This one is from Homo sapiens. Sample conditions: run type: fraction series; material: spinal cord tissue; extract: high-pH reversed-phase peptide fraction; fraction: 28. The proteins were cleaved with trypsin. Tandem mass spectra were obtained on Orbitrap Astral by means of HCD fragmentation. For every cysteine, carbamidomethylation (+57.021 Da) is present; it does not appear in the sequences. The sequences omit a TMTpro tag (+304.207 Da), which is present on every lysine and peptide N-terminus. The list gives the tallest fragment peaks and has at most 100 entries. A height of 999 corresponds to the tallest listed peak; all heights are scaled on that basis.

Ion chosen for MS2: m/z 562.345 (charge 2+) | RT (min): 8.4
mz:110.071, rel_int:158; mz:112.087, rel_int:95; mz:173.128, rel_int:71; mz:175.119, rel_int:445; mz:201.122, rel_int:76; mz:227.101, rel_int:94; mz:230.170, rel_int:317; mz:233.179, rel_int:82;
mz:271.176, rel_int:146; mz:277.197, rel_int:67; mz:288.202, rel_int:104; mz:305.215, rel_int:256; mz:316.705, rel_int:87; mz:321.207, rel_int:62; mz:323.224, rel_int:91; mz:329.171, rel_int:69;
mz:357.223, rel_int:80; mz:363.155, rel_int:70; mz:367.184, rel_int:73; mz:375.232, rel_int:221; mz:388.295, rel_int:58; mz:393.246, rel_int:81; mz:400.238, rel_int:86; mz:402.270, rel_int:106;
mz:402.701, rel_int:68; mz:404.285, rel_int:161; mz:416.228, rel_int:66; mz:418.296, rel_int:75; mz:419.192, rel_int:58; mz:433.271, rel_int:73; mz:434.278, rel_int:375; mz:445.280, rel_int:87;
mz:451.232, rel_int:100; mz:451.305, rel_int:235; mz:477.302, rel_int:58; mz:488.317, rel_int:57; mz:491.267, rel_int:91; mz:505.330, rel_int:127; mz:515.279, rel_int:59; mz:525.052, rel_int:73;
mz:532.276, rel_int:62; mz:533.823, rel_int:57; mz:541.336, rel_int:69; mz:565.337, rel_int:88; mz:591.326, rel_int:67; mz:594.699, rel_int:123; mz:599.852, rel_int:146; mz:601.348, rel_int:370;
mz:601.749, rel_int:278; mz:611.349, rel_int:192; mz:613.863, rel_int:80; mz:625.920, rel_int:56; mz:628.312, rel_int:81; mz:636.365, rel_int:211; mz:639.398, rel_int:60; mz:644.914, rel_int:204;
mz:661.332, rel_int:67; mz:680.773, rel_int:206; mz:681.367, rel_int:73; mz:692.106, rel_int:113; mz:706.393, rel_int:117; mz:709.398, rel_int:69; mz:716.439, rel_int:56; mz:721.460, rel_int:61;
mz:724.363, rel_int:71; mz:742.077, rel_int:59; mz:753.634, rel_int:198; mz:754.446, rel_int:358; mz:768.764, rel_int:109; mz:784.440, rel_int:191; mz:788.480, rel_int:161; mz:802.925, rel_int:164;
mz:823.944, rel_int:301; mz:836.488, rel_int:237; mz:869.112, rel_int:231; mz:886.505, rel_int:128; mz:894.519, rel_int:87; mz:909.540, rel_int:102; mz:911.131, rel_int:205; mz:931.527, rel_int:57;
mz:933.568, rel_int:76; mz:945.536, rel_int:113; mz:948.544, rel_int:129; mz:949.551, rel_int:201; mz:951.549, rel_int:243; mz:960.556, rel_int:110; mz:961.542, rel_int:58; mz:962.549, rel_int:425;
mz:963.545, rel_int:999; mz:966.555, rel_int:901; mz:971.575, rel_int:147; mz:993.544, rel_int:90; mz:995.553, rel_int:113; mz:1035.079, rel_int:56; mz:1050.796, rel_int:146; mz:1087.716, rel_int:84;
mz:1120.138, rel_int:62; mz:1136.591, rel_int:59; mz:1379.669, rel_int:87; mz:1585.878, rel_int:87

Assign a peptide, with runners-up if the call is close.
LSMLSIR (probable, 95%)

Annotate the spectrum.
ion	m/z
imm R-NH3	112.09
y1	175.12
y2-NH3	271.18
y2	288.20
whole tag	305.22
y3-H2O	357.22
y3	375.23
b1	418.30
y4	488.32
b2	505.33
y5-H2O	601.35
b3	636.37
y6	706.39
b5	836.49

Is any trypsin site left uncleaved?
None were missed.